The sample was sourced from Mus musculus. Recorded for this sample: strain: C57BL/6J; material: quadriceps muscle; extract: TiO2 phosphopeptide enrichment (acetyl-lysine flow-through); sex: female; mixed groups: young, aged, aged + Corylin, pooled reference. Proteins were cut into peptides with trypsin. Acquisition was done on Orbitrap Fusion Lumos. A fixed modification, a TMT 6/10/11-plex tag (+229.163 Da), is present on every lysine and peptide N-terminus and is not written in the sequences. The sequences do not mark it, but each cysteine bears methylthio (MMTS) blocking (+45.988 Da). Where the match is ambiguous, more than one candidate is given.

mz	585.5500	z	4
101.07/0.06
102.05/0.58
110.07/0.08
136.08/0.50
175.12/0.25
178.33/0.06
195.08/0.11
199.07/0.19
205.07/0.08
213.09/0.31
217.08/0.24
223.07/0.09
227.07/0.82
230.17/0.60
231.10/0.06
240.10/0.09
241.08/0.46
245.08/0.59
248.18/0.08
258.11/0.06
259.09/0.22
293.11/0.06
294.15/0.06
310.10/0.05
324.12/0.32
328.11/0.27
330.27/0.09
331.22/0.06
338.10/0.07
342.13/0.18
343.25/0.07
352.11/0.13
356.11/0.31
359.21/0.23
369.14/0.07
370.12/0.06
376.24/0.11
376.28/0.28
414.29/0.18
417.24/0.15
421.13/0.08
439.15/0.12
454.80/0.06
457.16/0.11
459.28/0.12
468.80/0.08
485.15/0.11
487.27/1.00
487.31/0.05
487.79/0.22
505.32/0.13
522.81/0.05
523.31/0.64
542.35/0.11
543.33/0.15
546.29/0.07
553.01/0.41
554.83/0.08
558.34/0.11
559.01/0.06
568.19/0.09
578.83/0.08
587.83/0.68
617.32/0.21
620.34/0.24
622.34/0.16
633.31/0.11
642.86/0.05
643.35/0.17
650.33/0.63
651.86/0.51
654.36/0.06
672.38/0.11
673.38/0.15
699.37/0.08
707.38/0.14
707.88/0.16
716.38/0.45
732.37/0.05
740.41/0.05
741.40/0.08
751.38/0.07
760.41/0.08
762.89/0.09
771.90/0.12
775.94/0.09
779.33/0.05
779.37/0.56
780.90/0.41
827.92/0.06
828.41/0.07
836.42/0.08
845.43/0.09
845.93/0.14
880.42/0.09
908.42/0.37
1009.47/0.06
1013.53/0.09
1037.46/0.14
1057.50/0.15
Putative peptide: EQYEEEQEAKAELQ[+0.9840]R (98%)
Formula: C94[13C]8H161N23[15N]2O37
Theoretical neutral mass: 2338.1694 Da
Precursor mass error: +0.6 ppm
Matched intensity: 58%
Bonds covered: 13 of 14
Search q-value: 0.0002
Observed mass: 2338.171 Da
Fragment ions:
101.07 → immonium Q
102.05 → immonium E
136.08 → immonium Y
175.12 → y_1
230.17 → cleaved tag
231.10 → internal EE-CO
240.10 → internal EQ-H2O
241.08 → internal EE-H2O
258.11 → internal EQ
259.09 → internal EE
293.11 → internal YE
331.22 → a_1
359.21 → b_1
417.24 → y_3
459.28 → a_2
487.27 → b_2
487.79 → y_6(2+)
523.31 → y_7(2+)
546.29 → y_4
558.34 → internal EAK
578.83 → y_8-H2O(2+)
587.83 → y_8(2+)
617.32 → y_5
622.34 → a_3
633.31 → b_3-NH3
642.86 → y_9-H2O(2+)
643.35 → y_9-NH3(2+)
650.33 → b_3
651.86 → y_9(2+)
707.38 → y_10-H2O(2+)
707.88 → y_10-H2O(2+)+i
716.38 → y_10(2+)
751.38 → a_4
771.90 → y_11-H2O(2+)
779.37 → b_4
780.90 → y_11(2+)
836.42 → y_12-H2O(2+)
845.43 → y_12(2+)
845.93 → y_12(2+)+i
880.42 → a_5
908.42 → b_5
1009.47 → a_6
1037.46 → b_6